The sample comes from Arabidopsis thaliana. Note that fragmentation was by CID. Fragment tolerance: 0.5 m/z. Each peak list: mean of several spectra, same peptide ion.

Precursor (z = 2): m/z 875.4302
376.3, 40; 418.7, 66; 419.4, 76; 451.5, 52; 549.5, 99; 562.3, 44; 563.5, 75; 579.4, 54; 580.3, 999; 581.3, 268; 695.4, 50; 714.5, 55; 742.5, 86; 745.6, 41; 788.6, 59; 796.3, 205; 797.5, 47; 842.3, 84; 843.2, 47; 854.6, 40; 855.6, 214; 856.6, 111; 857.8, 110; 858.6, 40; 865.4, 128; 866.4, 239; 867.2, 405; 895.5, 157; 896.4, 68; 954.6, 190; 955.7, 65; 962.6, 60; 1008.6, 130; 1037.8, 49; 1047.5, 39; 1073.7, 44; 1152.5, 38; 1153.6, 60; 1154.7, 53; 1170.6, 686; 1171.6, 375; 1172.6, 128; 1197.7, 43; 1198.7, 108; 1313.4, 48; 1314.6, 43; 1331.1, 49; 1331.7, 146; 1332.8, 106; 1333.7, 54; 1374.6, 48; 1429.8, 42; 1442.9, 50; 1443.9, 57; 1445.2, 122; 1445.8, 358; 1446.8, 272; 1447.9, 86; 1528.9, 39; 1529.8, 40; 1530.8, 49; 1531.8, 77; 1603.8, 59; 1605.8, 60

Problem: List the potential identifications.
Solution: [iTRAQ8plex]-NC[Carbamidomethyl]YIVTDGFSGGR
How sure: 99%

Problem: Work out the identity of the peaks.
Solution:
376.3  y4
419.4  b1
579.4  b2
580.3  y6
581.3  y6 13C
695.4  y7
714.5  a3
742.5  b3
796.3  y8
797.5  y8 13C
855.6  b4
856.6  b4 13C
866.4  prec-H2O++
895.5  y9
896.4  y9 13C
954.6  b5
955.7  b5 13C
1008.6  y10
1170.6  b7
1331.7  y12
1332.8  y12 13C
1374.6  b9

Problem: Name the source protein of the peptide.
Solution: Calcium sensing receptor, chloroplastic (CAS, Q9FN48), residues 329 to 341.

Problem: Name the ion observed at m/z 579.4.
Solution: m/z 579.4 is assigned as b2, that is, the first 2 residues (NC), charge 1+.

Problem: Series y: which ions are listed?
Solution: y4, y6, y7, y8, y9, y10 and y12.